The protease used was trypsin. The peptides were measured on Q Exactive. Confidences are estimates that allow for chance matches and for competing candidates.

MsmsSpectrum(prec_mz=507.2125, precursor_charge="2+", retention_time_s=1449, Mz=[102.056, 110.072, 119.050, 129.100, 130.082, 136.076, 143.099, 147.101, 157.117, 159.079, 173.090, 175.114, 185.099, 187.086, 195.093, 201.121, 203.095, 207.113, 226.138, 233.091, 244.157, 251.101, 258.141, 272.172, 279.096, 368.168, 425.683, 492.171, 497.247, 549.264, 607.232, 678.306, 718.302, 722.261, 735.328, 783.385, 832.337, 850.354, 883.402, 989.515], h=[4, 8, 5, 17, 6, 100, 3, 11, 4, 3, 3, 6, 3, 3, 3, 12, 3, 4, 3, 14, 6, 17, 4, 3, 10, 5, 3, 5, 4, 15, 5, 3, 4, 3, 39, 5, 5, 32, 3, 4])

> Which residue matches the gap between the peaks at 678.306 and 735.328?
The two peaks differ by 57.022; this matches glycine (G), residue mass 57.021.

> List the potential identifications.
{"YDGEC(mmts)RPK": 0.98}

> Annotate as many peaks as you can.
  102.056 immonium E
  136.076 immonium Y
  251.101 a2
  279.096 b2
  368.168 y6++
  425.683 y7++
  492.171 int(GEC(mmts)R)
  549.264 y4
  678.306 y5
  718.302 y6-NH3
  735.328 y6
  832.337 y7-H2O
  850.354 y7

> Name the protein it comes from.
Ovoinhibitor (SPINK5, P10184), residues 126 to 133.